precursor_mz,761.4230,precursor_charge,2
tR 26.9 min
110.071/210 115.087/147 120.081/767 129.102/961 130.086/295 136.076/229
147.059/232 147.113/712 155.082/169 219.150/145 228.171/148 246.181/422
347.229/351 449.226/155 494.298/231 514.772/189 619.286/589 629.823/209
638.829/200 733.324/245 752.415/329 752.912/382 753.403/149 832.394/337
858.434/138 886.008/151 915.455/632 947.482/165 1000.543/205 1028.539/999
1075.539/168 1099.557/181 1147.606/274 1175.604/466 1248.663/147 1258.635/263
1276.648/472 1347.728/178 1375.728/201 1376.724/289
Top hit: SVVRDEATGLFTVK
Assignment confidence: very likely
Modified residues: none
Elemental formula: C67H112N18O22
Mass error: +7.6 ppm
Species: Akkermansia muciniphila
Neutral mass: 1520.831 Da
Explained peaks:
imm F 120.081
y1-H2O 129.102
y1-NH3 130.086
y1 147.113
y2-H2O 228.171
y2 246.181
y3 347.229
b9-H2O++ 449.226
y4 494.298
b10++ 514.772
b12-H2O++ 629.823
b12++ 638.829
precursor-H2O++ 752.415
precursor-NH3++ 752.912
b8 858.434
b9 915.455
a10 1000.543
b10 1028.539
a11 1147.606
b11 1175.604
a12 1248.663
b12-H2O 1258.635
b12 1276.648
a13 1347.728
b13 1375.728
b13 isotope 1376.724

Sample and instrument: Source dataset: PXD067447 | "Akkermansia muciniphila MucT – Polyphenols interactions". Sample origin: Akkermansia muciniphila ATCC BAA-835. The sample: strain: MucT (ATCC BAA-835); material: cells; medium: basal medium; treatment: vehicle control; time: 21 h. The peptides result from digestion with trypsin. The mass spectrometer used was Orbitrap Exploris 480, with HCD as the fragmentation method.